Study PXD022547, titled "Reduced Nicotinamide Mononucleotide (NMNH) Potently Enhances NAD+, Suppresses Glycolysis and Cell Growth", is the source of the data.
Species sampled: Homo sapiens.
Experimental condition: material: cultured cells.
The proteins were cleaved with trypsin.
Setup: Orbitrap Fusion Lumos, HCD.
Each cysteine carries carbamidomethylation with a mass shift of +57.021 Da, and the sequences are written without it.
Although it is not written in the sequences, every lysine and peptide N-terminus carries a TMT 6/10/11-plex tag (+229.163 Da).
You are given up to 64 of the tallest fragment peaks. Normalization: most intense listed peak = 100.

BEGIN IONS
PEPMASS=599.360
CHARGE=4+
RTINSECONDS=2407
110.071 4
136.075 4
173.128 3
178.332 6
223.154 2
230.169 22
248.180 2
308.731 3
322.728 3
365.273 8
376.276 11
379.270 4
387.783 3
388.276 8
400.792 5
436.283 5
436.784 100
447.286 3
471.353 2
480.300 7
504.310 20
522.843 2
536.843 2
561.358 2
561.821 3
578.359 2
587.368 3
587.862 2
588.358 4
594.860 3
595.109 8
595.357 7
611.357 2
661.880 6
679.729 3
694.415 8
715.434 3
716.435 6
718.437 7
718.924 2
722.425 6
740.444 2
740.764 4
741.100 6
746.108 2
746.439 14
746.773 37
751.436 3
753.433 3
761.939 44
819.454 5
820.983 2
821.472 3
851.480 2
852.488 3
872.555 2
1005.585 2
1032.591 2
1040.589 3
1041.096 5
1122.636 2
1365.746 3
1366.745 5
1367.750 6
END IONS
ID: GKIN[Deamidated]SITVDNCKK - confident
Monoisotopic mass: 2393.4124 Da | Backbone bonds with an ion: 10 of 12 | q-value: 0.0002 | Source protein: Adenylyl cyclase-associated protein 1 (CAP1, Q01518) | Organism: Homo sapiens | Measured neutral mass: 2393.411 Da | Residues the ladder does not order: G1-K2, C11-K12
Ion assignments: tag ion = 230.17; b2^2 = 322.73; y1 = 376.28; b3^2 = 379.27; b4^2 = 436.78; y3^2 = 447.29; internal-KI = 471.35; b5^2 = 480.30; y4^2 = 504.31; b6^2 = 536.84; y5^2 = 561.82; b7-H2O^2 = 578.36; b7^2 = 587.37; p-H2O^4 = 594.86; p-NH3^4 = 595.11; p-NH3^4 M+1 = 595.36; y6^2 = 611.36; y7^2 = 661.88; b9^2 = 694.42; b10^2 = 751.44; y9^2 = 761.94; y10^2 = 819.45; b4 = 872.56; y5 = 1122.64